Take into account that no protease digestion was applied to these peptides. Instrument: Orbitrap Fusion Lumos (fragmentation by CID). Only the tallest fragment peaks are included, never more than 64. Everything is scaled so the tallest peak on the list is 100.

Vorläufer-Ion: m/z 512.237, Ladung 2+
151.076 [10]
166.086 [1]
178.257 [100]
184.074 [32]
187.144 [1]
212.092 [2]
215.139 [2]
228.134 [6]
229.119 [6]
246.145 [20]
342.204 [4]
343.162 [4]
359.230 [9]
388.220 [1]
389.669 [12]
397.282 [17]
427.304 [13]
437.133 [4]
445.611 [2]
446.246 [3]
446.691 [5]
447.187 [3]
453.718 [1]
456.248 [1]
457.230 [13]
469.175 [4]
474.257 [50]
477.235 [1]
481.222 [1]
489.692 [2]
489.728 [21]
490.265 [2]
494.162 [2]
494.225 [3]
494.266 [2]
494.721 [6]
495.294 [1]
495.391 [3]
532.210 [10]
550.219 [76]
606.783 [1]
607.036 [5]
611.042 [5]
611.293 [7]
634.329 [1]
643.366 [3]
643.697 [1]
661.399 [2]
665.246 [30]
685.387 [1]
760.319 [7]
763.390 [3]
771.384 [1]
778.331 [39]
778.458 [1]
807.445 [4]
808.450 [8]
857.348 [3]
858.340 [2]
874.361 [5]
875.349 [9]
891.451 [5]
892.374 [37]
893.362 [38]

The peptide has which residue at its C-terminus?
Leucine or isoleucine [L/I].

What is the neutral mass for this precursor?
Applying (m/z − 1.00728) × 2 yields 1022.459 Da.

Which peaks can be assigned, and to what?
y2 246.145
y3 359.230
y4 474.257
b4 437.133
b5 550.219
b6 665.246
b7 778.331
b8 892.374
y2-H2O 228.134
y2-NH3 229.119
y3-NH3 342.204
y4-H2O 456.248
y4-NH3 457.230
y7-H2O 771.384
b5-H2O 532.210
b7-H2O 760.319
b8-H2O 874.361
b8-NH3 875.349
int. DLN 343.162

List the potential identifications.
SM[Oxidation]SDIDLNL [near certain]

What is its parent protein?
Neuroblast differentiation-associated protein AHNAK (AHNAK, Q09666), residues 4520 to 4528.